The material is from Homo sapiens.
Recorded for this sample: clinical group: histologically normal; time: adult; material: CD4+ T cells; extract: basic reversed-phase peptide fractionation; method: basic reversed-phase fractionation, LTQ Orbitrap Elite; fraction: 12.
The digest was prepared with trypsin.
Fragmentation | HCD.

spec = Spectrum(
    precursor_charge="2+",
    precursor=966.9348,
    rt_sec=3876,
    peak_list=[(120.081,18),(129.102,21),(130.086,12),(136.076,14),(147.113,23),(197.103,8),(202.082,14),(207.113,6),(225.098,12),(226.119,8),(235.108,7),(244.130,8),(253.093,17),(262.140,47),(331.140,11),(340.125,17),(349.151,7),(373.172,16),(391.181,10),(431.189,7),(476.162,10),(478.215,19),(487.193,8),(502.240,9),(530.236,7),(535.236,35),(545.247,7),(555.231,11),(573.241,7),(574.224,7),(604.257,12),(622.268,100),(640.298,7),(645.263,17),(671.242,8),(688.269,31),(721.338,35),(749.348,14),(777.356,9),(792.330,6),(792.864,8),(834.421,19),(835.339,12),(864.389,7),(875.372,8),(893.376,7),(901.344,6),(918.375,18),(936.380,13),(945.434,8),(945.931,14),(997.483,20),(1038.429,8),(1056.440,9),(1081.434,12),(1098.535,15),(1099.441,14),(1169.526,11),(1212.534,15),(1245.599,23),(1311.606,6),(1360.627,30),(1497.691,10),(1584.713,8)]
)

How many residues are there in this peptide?
Residue count: 17.

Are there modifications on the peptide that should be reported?
Yes, it bears carbamylation on the N-terminus.

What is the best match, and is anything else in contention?
[+43.0058]-ASFSHDFTYLVSGSEDK, probability 0.99

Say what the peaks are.
147.11 = y1 | 262.14 = y2 | 391.18 = y3 | 478.22 = y4 | 535.24 = y5 | 622.27 = y6 | 721.34 = y7 | 834.42 = y8 | 997.48 = y9 | 1098.54 = y10 | 1245.60 = y11 | 1360.63 = y12 | 1497.69 = y13 | 749.35 = y13++ | 1584.71 = y14 | 792.86 = y14++ | 202.08 = b2 | 349.15 = b3 | 573.24 = b5 | 688.27 = b6 | 835.34 = b7 | 936.38 = b8 | 1099.44 = b9 | 1212.53 = b10 | 1311.61 = b11 | 129.10 = y1-H2O | 130.09 = y1-NH3 | 244.13 = y2-H2O | 373.17 = y3-H2O | 604.26 = y6-H2O | 331.14 = b3-H2O | 555.23 = b5-H2O | 918.38 = b8-H2O | 1081.43 = b9-H2O | 545.25 = a5 | 197.10 = internal-SH-CO | 207.11 = internal-SF-CO | 225.10 = internal-SH | 235.11 = internal-SF | 253.09 = internal-HD | 340.13 = internal-SHD | 487.19 = internal-FSHD | 120.08 = imm(F) | 136.08 = imm(Y)